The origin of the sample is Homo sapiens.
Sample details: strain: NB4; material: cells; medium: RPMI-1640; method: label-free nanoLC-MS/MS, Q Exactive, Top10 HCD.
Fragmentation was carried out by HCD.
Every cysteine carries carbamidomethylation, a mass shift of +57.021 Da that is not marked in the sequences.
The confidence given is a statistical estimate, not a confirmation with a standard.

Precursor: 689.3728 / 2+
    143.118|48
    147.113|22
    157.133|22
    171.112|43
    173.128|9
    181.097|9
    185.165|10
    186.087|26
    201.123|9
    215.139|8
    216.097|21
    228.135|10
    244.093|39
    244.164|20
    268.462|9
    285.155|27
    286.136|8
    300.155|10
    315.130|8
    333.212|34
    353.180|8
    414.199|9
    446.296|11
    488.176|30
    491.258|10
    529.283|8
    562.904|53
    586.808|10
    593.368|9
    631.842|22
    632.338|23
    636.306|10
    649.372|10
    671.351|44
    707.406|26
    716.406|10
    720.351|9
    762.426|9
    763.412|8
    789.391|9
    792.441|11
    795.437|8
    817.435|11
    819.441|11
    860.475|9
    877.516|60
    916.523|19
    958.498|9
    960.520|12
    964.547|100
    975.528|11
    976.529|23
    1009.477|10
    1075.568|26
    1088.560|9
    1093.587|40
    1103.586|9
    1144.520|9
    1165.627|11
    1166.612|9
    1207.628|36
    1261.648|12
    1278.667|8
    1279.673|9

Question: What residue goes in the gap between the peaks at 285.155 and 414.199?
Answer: The difference is 129.044, which corresponds to glutamate (E), residue mass 129.043.

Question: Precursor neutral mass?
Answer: From (m/z − 1.00728) × 2 we get 1376.731 Da.

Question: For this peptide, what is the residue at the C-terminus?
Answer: Lysine (K).

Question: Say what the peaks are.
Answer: 143.12 = a2, 147.11 = y1, 171.11 = b2, 173.13 = internal IS-CO, 186.09 = internal AN, 201.12 = internal IS, 216.10 = internal NE-CO, 228.14 = internal LN, 244.09 = internal NE, 285.16 = b3, 315.13 = internal ANE, 333.21 = y3, 414.20 = b4, 446.30 = y4, 593.37 = y5, 707.41 = y6, 877.52 = y8, 964.55 = y9, 1075.57 = y10-H2O, 1093.59 = y10, 1207.63 = y11, 1261.65 = y12-NH3, 1278.67 = y12, 1279.67 = y12 M+1

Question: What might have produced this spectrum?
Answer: VANESGLNFISVK (0.99)

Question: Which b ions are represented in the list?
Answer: b2, b3 and b4.

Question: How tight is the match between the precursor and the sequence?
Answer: The calculated value is m/z 689.3723, and the resulting error is +0.8 ppm.

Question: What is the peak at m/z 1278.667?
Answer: The ion y12 gives the peak at m/z 1278.667; it corresponds to the last 12 residues (ANESGLNFISVK), charge 1+.

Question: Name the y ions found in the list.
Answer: y1, y3, y4, y5, y6, y8, y9, y10, y11 and y12.